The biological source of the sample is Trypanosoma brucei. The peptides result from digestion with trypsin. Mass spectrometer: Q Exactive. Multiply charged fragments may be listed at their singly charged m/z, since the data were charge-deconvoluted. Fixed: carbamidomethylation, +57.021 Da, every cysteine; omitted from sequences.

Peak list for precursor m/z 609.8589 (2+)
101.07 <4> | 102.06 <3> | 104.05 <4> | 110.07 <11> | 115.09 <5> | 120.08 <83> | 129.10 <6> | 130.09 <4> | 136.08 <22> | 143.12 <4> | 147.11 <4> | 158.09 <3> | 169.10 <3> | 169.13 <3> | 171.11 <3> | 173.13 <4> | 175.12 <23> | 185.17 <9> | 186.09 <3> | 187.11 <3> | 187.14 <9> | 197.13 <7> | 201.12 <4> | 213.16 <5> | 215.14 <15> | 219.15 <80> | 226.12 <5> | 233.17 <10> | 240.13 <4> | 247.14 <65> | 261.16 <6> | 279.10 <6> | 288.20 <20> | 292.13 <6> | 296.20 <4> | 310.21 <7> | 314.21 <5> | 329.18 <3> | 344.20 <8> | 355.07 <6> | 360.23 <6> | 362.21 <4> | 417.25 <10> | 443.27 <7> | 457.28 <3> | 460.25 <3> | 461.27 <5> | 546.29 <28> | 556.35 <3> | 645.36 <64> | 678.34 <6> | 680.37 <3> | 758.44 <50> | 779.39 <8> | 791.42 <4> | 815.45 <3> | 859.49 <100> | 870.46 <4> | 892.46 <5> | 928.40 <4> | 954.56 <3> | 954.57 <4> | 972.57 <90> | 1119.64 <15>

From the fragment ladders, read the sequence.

The precursor appears at m/z 609.8589 with charge 2+; its neutral mass is 1217.703 Da.

y ladder from the C-terminus, baseline water + proton = 19.018:
y1 175.12: +156.10 = R
y2 288.20: +113.08 = L/I
y3 417.25: +129.05 = E
y4 546.29: +129.04 = E
y5 645.36: +99.07 = V
y6 758.44: +113.08 = L/I
y7 859.49: +101.05 = T
y8 972.57: +113.08 = L/I
y9 1119.64: +147.07 = F
Spacing between the final y ion and MH+: 99.07 = V

b ladder from the N-terminus, baseline proton = 1.007:
b2 247.14: +246.13 = a gap that could be F + V
b3 360.23: +113.09 = L/I
b4 461.27: +101.04 = T

The assignment is VFLTLVEELR, and calculation gives its mass as 1217.702 Da. The steps do not tell L from I, so the letters chosen there are not shown by the ladders.

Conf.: 99%
Explained peaks: 175.12 (y1), 288.20 (y2), 417.25 (y3), 546.29 (y4), 645.36 (y5), 758.44 (y6), 859.49 (y7), 972.57 (y8), 1119.64 (y9), 247.14 (b2), 360.23 (b3), 461.27 (b4), 158.09 (y1-NH3), 954.56 (y8-H2O), 443.27 (b4-H2O), 556.35 (b5-H2O), 219.15 (a2), 185.17 (int LV-CO), 187.14 (int LT-CO), 197.13 (int LT-H2O), 213.16 (int LV), 215.14 (int LT), 233.17 (int FL-CO), 261.16 (int FL), 296.20 (int TLV-H2O), 314.21 (int TLV), 344.20 (int FLT-H2O), 362.21 (int FLT), 102.06 (Imm-E), 120.08 (Imm-F)